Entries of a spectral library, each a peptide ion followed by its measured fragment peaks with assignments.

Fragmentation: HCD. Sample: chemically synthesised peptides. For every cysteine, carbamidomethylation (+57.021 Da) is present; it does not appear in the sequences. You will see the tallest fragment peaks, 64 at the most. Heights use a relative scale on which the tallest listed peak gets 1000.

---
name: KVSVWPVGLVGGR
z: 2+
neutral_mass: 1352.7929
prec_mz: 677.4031
peak_mz: [101.107,120.080,129.102,130.086,136.075,147.112,159.091,171.112,175.118,183.150,187.104,200.175,201.122,210.159,211.143,226.153,228.170,243.030,254.150,270.160,315.202,368.263,373.186,377.731,386.274,388.231,396.184,396.253,414.271,421.687,455.920,462.258,470.773,472.255,554.337,558.335,572.355,583.330,600.353,657.406,659.363,659.802,667.853,668.363,668.875,669.389,704.410,732.825,736.451,737.430,754.456,877.067,922.527,933.063,937.476,940.317,940.534,1031.490,1039.608,1050.552,1069.206,1126.635,1225.706,1236.682]
int: [17,39,433,18,22,40,68,25,55,86,23,29,28,29,20,20,74,17,20,55,44,22,45,28,83,19,17,17,80,17,17,23,39,19,21,57,140,20,98,54,69,19,18,35,62,23,17,17,20,37,1000,19,20,17,26,29,504,17,115,21,17,430,114,18]
assignment: ["a_1+",null,null,null,null,null,"Imm-W","GL internal","y_1+",null,null,"a_2+",null,"b_2-H2O+","b_2-NH3+",null,"b_2+",null,"PVG internal",null,"b_3+",null,"SVW internal","y_8++","a_4+","y_4+",null,null,"b_4+",null,null,"y_9-NH3++","y_9++","VSVW internal",null,"y_6+","a_5+","b_5-NH3+","b_5+","y_7+",null,null,null,null,null,null,null,null,null,"y_8-NH3+","y_8+",null,null,null,null,null,"y_9+",null,"y_10+",null,null,"y_11+","y_12+",null]
Probability correct: 99%

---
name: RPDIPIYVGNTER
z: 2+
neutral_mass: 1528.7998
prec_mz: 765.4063
peak_mz: [101.860,104.997,112.087,112.648,115.086,120.081,129.102,130.086,133.042,136.075,147.412,157.108,158.093,169.923,175.119,192.919,199.793,242.149,253.178,254.161,255.106,280.174,310.141,351.179,352.163,369.188,374.211,385.241,443.762,445.776,476.090,482.272,495.163,517.159,535.735,559.245,569.111,578.007,611.310,692.412,736.379,742.408,756.410,756.895,785.384,828.623,852.433,855.471,970.471,1048.532,1125.580,1144.604,1161.632,1206.247,1259.637,1276.676,1277.658,1305.302,1332.792,1355.269,1373.716,1374.681,1422.690]
int: [29,40,134,39,44,47,374,47,50,152,200,164,99,45,539,70,90,150,407,177,102,99,124,90,221,1000,98,89,91,83,95,268,94,94,101,99,83,87,89,139,89,86,124,721,89,82,99,156,93,641,96,110,721,95,110,136,154,100,84,80,300,126,85]
assignment: [null,null,"Imm-R-NH3",null,null,null,null,null,null,"Imm-Y",null,"y_1-H2O+","y_1-NH3+",null,"y_1+",null,null,null,null,"b_2+",null,null,null,"b_3-H2O+","b_3-NH3+","b_3+",null,null,null,null,null,"b_4+",null,null,null,"y_5-NH3+",null,null,null,"b_6+",null,null,"parent-H2O++","parent-NH3++",null,null,null,"b_7+",null,"y_9+",null,"y_10-NH3+","y_10+",null,"y_11-NH3+","y_11+",null,null,null,null,"y_12+",null,null]
Probability correct: 99%

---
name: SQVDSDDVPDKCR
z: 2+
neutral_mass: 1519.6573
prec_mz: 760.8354
peak_mz: [105.066,129.103,164.034,175.118,181.061,183.116,187.108,188.103,199.072,215.102,216.098,226.287,262.129,270.144,274.956,280.132,298.145,315.165,318.092,325.602,335.151,341.182,361.645,378.244,387.702,412.179,413.166,430.188,433.118,446.223,463.244,501.212,532.187,546.231,572.209,578.269,603.760,615.300,653.283,658.300,675.323,727.632,743.845,757.372,774.391,889.421,1004.446,1073.448,1091.475,1188.456,1189.477,1206.504,1229.174,1305.579]
int: [247,14,30,89,118,24,25,29,105,42,1000,23,24,48,22,24,25,83,53,23,60,69,21,21,35,25,35,29,80,25,442,32,68,29,24,25,28,27,34,113,699,26,23,27,375,205,135,35,283,33,31,358,25,204]
assignment: [null,null,null,"y_1+",null,null,"VD-CO internal","a_2+","b_2-NH3+","VD internal","b_2+",null,null,null,null,null,null,"b_3+","DSD internal",null,"y_2+","PDK internal",null,null,"y_6++","b_4-H2O+","b_4-NH3+","b_4+","DSDD internal",null,"y_3+","PDKC internal",null,null,null,"y_4+","y_10++",null,"y_11++","y_5-NH3+","y_5+",null,null,"y_6-NH3+","y_6+","y_7+","y_8+",null,"y_9+",null,"y_10-NH3+","y_10+",null,"y_11+"]
Probability correct: 99%

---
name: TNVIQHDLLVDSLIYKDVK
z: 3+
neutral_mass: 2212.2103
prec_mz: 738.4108
peak_mz: [110.071,129.066,129.102,130.087,136.076,147.113,171.077,173.129,185.165,188.103,199.071,201.124,215.103,216.098,226.119,244.130,244.166,246.181,249.098,253.093,292.165,298.139,315.166,316.153,343.198,361.208,364.124,366.177,371.193,381.151,383.232,404.701,407.193,428.251,429.235,447.246,477.209,479.266,489.303,494.237,506.261,520.278,590.293,593.304,607.320,619.345,652.366,693.363,706.388,720.399,765.451,808.395,819.473,835.421,878.532,893.483,904.458,921.480,934.496,965.567,1006.564,1034.563,1080.595,1179.661]
int: [125,109,458,125,92,311,69,269,77,60,68,127,67,1000,65,66,92,494,61,157,209,114,417,112,97,234,105,92,82,86,62,71,212,62,104,131,102,74,218,135,92,150,62,91,121,66,421,112,86,129,273,268,90,108,71,85,83,358,146,121,64,242,176,99]
assignment: ["Imm-H",null,"y_1-H2O+","y_1-NH3+","Imm-Y","y_1+",null,"SL-CO internal",null,"a_2+","b_2-NH3+","SL internal","VD internal","b_2+",null,"KD internal",null,"y_2+",null,"HD internal","YK internal","b_3-NH3+","b_3+","DSL internal","y_3-H2O+","y_3+",null,"HDL internal",null,"QHD internal","y_6++","b_7++","YKD internal","b_4+","DSLI internal",null,null,null,"y_4+","IQHD internal","YKDV internal","IYKD internal",null,null,null,null,"y_5+","b_6+",null,null,"y_6+","b_7+",null,null,"y_7+","y_15++","b_8-NH3+","b_8+",null,"y_8+","a_9+","b_9+","y_9+","y_10+"]
Probability correct: 99%